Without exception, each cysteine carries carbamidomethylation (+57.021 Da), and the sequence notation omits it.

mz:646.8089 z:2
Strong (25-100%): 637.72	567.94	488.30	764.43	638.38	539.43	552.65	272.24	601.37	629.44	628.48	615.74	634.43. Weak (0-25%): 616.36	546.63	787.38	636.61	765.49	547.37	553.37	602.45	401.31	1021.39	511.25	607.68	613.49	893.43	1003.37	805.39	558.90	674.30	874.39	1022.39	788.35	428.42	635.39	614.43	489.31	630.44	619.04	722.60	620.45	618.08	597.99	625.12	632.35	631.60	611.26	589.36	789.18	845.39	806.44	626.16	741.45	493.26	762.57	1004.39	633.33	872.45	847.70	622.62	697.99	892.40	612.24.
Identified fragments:
- 272.24: y2 +PR
- 401.31: y3 +E
- 488.30: y4 +S
- 601.37: y5 +I
- 764.43: y6 +Y
- 893.43: y7 +E
- 539.43: y9^2 +PS
- 567.94: y10^2 +G
- 805.39: b8
- 892.40: b9 +S
- 1021.39: b10 +E
- 511.25: b6-H2O
- 674.30: b7-H2O
- 787.38: b8-H2O
- 874.39: b9-H2O
- 637.72: parent-H2O^2
- 489.31: y4 isotope
- 602.45: y5 isotope
- 765.49: y6 isotope
- 788.35: b8-H2O isotope
- 806.44: b8 isotope
- 1022.39: b10 isotope
Best hit: GTGPSEYISEPR
Probability correct: 99%
Mods: none
Molecular formula: C55H85N15O21
Error: -0.9 ppm
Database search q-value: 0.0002
Taxon: Magallana gigas
Observed mass: 1291.603 Da
Residues the ladder does not order: G1-T2, P4-S5, P11-R12

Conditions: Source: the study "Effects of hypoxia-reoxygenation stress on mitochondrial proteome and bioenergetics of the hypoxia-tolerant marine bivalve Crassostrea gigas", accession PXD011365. Species sampled: Magallana gigas. The sample: material: gill mitochondria; extract: phosphoprotein-enriched mitochondrial proteins. For digestion, trypsin was used. Fragments were measured at unit resolution, so match them within 0.5 m/z.